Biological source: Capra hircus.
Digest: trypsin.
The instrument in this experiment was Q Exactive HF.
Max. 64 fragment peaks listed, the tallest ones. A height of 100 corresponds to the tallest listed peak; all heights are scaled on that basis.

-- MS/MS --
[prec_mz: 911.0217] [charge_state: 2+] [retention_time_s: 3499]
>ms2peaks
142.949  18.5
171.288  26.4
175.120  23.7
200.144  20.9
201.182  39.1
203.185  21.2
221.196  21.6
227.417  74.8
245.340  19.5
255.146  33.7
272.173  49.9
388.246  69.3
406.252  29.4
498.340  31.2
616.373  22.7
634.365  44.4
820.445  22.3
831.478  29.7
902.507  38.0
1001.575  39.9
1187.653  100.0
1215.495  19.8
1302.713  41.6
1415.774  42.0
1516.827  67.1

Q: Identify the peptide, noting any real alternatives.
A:
* (itraq8)-TIDWVAFGEIIPR	90%

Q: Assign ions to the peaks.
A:
175.120: y1
255.146: y2-NH3
272.173: y2
406.252: b1
498.340: y4
616.373: b3-H2O
634.365: b3
820.445: b4
831.478: y7
902.507: y8
1001.575: y9
1187.653: y10
1415.774: y12

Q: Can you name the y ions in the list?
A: y1, y2, y4, y7, y8, y9, y10 and y12.

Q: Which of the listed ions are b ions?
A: b1, b3 and b4.

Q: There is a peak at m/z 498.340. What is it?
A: You are looking at y4 at m/z 498.340, which corresponds to the last 4 residues (IIPR), charge 1+.

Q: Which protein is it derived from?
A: ATP synthase peripheral stalk subunit d, mitochondrial (ATP5PD, A0A452G5E3), residues 10 to 22; it is shared, with other genes numbering 1.